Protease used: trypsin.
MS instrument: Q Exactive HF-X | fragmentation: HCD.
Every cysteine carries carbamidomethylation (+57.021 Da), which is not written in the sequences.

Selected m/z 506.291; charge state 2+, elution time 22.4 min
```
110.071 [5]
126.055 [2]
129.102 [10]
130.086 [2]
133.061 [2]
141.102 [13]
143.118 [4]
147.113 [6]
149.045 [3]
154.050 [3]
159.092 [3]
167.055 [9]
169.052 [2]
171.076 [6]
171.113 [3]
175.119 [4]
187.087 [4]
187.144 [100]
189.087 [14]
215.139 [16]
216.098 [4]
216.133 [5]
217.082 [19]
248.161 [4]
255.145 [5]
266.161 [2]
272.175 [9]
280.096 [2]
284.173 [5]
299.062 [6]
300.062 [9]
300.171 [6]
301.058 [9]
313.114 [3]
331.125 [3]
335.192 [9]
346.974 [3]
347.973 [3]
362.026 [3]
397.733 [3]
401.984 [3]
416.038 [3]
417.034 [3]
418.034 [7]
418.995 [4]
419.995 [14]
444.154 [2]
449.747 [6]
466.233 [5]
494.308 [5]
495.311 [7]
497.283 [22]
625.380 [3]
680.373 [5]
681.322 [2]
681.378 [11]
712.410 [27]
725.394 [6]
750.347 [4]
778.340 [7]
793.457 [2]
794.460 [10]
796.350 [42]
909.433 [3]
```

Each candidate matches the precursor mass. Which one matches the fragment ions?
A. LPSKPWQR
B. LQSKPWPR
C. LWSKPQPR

C
Ion types: b and y; matched: 2 for A, 3 for B and 7 for C.

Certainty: 0.99
What each peak is: y1 = 175.119 | y2 = 272.175 | y4 = 497.283 | y5 = 625.380 | y6 = 712.410 | y7(2+) = 449.747 | b2 = 300.171 | y2-17 = 255.145 | imm. W = 159.092